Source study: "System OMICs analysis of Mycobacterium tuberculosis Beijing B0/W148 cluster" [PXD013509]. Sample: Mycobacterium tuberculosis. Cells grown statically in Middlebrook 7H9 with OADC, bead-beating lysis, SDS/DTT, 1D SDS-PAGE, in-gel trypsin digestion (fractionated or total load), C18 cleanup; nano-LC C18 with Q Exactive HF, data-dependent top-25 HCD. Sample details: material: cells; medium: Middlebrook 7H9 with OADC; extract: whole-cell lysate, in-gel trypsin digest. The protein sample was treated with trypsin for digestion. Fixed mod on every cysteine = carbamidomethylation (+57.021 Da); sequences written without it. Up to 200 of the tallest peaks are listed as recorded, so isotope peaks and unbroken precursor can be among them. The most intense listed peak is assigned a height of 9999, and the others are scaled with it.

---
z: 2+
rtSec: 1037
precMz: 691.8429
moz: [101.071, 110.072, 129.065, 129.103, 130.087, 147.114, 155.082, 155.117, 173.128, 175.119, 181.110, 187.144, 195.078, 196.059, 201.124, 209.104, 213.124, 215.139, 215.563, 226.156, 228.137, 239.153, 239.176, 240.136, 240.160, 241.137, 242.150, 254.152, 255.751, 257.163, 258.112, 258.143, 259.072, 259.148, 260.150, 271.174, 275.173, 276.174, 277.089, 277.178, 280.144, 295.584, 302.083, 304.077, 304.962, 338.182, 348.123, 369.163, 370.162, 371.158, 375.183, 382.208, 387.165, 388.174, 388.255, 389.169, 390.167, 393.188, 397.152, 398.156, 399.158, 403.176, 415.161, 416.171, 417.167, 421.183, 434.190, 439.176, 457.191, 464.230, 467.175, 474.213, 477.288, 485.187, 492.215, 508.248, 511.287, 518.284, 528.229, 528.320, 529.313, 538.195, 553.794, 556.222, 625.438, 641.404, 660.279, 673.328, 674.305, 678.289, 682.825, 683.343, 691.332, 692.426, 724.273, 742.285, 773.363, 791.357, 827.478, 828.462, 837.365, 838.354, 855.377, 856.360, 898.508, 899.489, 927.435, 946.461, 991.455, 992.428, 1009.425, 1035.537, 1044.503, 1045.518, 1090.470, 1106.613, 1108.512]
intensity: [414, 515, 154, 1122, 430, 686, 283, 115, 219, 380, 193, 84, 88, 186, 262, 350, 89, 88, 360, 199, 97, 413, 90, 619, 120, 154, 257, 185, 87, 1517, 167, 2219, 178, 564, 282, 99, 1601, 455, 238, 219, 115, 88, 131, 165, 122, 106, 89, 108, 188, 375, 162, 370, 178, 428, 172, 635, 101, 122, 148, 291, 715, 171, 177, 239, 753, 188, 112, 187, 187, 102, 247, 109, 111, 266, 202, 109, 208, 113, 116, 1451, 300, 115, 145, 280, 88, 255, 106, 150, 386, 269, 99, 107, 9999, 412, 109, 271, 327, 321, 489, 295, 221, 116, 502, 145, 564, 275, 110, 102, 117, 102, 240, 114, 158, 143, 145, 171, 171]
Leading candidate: EM[+15.9949]AHAGELPGVQK [99%]
PTMs: oxidation on M2
Calculated mass: 1381.6660 Da
Error: +3.8 ppm
Share of listed intensity explained: 38%
Protein: Small ribosomal subunit protein uS14B (rpsZ, P9WH57)
Residues: 46-58
Species: Mycobacterium tuberculosis
Neutral mass: 1381.671 Da
Residues the ladder does not order: E1-M2, G6-E7, P9-V11
Identified fragments: 101.071 is imm. Q, 110.072 is imm. H, 129.103 is y1-18, 130.087 is y1-17, 147.114 is y1, 254.152 is internal PGV, 257.163 is y2-18, 258.112 is internal AGE, 258.143 is y2-17, 259.072 is b2-18, 259.148 is y2-17+i, 275.173 is y2, 276.174 is y2+i, 277.089 is b2, 280.144 is internal AHA, 348.123 is b3, 457.191 is a4, 467.175 is b4-18, 485.187 is b4, 511.287 is y5-17, 518.284 is y10^2, 528.229 is a5, 528.320 is y5, 556.222 is b5, 641.404 is y6, 678.289 is b7-64, 683.343 is precursor-17^2, 724.273 is b7-18, 742.285 is b7, 827.478 is y8, 837.365 is b8-18, 855.377 is b8, 898.508 is y9, 991.455 is b10-18, 1106.613 is y11, 1108.512 is b11